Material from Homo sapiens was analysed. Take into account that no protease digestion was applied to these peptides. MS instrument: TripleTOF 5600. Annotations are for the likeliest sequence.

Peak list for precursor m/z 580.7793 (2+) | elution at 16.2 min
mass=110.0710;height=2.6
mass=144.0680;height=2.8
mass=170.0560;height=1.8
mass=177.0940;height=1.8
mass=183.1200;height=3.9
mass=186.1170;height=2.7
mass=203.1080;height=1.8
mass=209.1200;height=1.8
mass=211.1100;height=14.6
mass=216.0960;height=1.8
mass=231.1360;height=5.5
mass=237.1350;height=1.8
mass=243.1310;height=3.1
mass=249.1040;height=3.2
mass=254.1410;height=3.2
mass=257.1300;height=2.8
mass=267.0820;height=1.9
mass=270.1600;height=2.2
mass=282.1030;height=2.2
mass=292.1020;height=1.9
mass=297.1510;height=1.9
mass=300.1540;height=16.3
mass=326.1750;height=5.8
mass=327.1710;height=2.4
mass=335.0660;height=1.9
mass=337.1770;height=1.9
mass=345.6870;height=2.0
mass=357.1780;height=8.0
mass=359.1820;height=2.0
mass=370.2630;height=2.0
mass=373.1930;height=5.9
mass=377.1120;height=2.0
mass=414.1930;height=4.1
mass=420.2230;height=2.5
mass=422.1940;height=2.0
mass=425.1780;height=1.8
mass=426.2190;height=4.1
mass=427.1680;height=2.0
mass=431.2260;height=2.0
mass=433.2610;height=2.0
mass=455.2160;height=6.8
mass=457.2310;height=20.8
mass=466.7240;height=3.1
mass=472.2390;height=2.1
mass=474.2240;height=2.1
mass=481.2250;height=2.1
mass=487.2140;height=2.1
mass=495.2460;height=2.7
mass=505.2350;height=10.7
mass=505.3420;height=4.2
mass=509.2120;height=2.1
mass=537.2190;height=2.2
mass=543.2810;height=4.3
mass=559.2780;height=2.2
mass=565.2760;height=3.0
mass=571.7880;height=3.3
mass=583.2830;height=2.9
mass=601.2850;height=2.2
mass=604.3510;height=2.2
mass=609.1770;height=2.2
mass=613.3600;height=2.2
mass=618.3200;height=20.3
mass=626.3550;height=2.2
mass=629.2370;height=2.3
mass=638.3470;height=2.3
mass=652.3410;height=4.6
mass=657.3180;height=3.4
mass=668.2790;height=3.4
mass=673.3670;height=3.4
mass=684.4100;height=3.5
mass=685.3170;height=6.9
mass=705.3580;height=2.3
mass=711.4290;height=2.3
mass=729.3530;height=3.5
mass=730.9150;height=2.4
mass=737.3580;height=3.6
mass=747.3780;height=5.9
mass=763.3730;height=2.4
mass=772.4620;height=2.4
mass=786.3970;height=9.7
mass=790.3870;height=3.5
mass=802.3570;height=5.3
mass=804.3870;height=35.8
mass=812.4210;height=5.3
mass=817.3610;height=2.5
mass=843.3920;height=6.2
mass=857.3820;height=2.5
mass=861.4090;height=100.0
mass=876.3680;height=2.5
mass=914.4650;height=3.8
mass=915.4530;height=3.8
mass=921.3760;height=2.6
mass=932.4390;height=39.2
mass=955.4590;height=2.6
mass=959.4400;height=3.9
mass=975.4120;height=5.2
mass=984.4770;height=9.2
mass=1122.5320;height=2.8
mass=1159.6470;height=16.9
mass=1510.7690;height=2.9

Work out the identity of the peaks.
mz,ion
505.24,y5
618.32,y6
747.38,y7
804.39,y8
861.41,y9
932.44,y10
466.72,y10++
300.15,b3
357.18,b4
414.19,b5
812.42,b8
984.48,b10
543.28,b11++
487.21,y5-H2O
601.29,y6-NH3
729.35,y7-H2O
786.40,y8-H2O
843.39,y9-H2O
422.19,y9-H2O++
211.11,b2-H2O
426.22,b9-H2O++
571.79,precursor-H2O++
243.13,int EI

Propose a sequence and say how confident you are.
(ac)-SVAGGEIRGDTG (0.99)

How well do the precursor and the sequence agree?
The calculated m/z is 580.7807, so the error is -2.5 ppm.

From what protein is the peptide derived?
dCTP pyrophosphatase 1 (DCTPP1, Q9H773), residues 2 to 13.